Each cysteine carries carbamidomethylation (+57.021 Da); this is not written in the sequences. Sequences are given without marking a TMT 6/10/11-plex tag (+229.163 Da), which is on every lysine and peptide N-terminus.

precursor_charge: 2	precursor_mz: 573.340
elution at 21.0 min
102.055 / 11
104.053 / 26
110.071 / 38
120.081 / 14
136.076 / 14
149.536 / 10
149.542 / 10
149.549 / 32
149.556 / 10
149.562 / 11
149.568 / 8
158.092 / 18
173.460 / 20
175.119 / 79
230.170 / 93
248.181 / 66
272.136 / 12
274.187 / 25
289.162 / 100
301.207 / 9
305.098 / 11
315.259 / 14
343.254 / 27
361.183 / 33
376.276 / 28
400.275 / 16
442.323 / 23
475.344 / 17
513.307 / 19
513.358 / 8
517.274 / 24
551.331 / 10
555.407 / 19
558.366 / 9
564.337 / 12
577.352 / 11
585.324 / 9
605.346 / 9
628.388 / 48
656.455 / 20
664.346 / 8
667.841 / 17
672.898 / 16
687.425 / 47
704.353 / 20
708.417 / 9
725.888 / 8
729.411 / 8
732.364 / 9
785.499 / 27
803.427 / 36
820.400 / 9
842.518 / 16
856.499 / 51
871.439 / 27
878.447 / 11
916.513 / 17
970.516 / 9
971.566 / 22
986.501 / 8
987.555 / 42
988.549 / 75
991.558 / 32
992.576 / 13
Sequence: LVLTEGER
How sure: 0.99
Modified residues: only the fixed ones
Calculated mass: 1144.6655 Da
Backbone bonds with an ion: 7 of 7
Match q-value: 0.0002
Protein match: Probable E3 ubiquitin-protein ligase HECTD4 (HECTD4, Q9Y4D8)
Residues: 361-368
Residues whose order the peaks leave open: none
Annotated peaks:
m/z 175.119: y(1)
m/z 361.183: y(3)
m/z 704.353: y(6)
m/z 803.427: y(7)
m/z 343.254: b(1)
m/z 442.323: b(2)
m/z 555.407: b(3)
m/z 656.455: b(4)
m/z 785.499: b(5)
m/z 842.518: b(6)
m/z 971.566: b(7)
m/z 158.092: y(1)-NH3
m/z 315.259: a(1)
m/z 564.337: parent-H2O 2+
m/z 102.055: imm E
m/z 230.170: cleaved tag

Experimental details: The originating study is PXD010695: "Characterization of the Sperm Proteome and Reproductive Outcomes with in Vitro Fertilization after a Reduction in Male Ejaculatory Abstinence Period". The material is from Homo sapiens. Sample conditions: material: sperm from semen; clinical group: normal. Peptides were generated by digestion with trypsin. Setup: Orbitrap Fusion, HCD.